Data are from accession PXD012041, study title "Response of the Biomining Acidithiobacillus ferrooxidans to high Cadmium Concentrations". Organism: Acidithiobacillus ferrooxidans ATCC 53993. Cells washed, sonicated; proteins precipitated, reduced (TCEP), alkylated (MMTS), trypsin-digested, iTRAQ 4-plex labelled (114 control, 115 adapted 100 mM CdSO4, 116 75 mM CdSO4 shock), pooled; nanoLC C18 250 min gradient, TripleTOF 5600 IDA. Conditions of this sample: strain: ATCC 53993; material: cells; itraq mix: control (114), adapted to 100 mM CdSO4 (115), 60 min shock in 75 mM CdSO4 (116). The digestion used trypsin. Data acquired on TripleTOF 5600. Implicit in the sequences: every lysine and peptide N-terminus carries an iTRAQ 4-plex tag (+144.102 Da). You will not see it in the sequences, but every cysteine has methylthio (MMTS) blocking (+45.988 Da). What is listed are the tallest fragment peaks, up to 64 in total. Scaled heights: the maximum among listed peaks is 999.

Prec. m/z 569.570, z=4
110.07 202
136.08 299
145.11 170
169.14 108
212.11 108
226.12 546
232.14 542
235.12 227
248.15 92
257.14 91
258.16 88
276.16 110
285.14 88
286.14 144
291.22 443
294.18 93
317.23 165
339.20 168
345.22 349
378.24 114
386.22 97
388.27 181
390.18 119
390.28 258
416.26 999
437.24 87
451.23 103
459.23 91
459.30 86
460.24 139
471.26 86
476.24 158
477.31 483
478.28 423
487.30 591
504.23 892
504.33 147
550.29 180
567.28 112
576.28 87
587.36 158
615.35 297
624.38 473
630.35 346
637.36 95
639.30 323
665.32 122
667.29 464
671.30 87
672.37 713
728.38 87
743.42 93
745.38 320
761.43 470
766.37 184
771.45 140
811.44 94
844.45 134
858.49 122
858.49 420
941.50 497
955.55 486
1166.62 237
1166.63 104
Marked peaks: 291.22 (y1) | 390.28 (y2) | 477.31 (y3) | 624.38 (y4) | 761.43 (y5) | 858.49 (y6) | 955.55 (y7) | 478.28 (y7^2) | 1166.63 (y9) | 232.14 (b1) | 345.22 (b2) | 416.26 (b3) | 487.30 (b4) | 615.35 (b5) | 672.37 (b6) | 771.45 (b7) | 459.30 (y3-18) | 743.42 (y5-18) | 317.23 (a2) | 388.27 (a3) | 587.36 (a5) | 226.12 (internal-PQ) | 339.20 (internal-PQI) | 550.29 (internal-PQIPN) | 110.07 (Imm-H)
Interpretation: SLAAQGVPQIPNPPHFSVK - 0.99
Modified residues: only the fixed ones
Chemical formula: C99[13C]6H167N27[15N]2O27
Calculated monoisotopic mass: 2274.2728 Da
Intensity explained: 56%
Bond coverage: 15 of 18
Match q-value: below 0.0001
Neutral mass: 2274.251 Da
Residues whose order the peaks leave open: P8-I10, P11-N12